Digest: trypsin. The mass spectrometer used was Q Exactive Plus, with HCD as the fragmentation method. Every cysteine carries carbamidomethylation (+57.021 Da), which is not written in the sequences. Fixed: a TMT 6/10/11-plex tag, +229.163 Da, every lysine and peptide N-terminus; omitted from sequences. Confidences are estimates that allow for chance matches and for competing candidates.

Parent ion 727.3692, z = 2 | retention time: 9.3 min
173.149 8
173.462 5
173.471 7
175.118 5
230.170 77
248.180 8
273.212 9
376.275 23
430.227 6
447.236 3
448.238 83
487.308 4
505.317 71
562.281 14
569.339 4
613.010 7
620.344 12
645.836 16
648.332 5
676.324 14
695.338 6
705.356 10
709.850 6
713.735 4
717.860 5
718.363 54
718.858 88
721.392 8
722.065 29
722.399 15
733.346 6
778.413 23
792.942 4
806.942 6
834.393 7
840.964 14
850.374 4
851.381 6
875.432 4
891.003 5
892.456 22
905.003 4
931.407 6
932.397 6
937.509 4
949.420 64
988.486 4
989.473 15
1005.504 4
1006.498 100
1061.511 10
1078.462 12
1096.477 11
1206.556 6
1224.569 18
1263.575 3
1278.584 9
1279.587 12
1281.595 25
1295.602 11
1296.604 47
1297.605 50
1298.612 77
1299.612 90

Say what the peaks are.
  376.275 y1
  505.317 y2
  620.344 y3
  721.392 y4
  778.413 y5
  892.456 y6
  1006.498 y7
  448.238 b1
  562.281 b2
  676.324 b3
  733.346 b4
  834.393 b5
  949.420 b6
  1078.462 b7
  487.308 y2-H2O
  875.432 y6-NH3
  988.486 y7-H2O
  989.473 y7-NH3
  931.407 b6-H2O
  932.397 b6-NH3
  648.332 a3
  718.363 precursor-H2O 2+
  718.858 precursor-NH3 2+
  230.170 whole tag

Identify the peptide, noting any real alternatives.
W(+31.99)NNGTDEK
Estimated confidence: probable, 90%

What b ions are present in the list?
b1, b2, b3, b4, b5, b6 and b7.